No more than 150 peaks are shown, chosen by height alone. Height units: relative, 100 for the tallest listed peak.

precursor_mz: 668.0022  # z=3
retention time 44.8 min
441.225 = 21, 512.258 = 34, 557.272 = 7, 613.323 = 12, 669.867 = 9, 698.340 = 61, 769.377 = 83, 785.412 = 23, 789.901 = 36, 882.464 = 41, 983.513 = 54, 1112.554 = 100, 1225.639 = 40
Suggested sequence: GYWQELIETLAWAHER
Est. probability: 99%
PTMs: none
Molecular formula: C93H132N24O26
Calculated monoisotopic mass: 2000.9745 Da
Intensity explained: 96%
Order not shown by the fragments: G1-E5, H14-R16
Peak identities: y3 at 441.225, y4 at 512.258, y5 at 698.340, y6 at 769.377, y7 at 882.464, y8 at 983.513, y9 at 1112.554, y10 at 1225.639, y10++ at 613.323, y11++ at 669.867, y13-NH3++ at 789.901, internal WQEL at 557.272

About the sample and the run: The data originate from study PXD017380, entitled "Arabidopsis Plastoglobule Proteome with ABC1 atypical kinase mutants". Source species: Arabidopsis thaliana. The study asks how loss of ABC1 atypical kinases changes the protein composition of chloroplast plastoglobules and thylakoids in Arabidopsis. Wild type and null mutants abc1k1, abc1k3 and abc1k6 were grown on soil, and plastoglobule and thylakoid proteins were separated on two gels (biological replicates). Each lane was cut into gel slices and analysed by label-free LC-MS/MS. Sample details: strain: Col-0; time: 2.5 weeks growth; medium: soil, 16 hour photoperiod. The digestion used trypsin. Spectrometer: Q Exactive.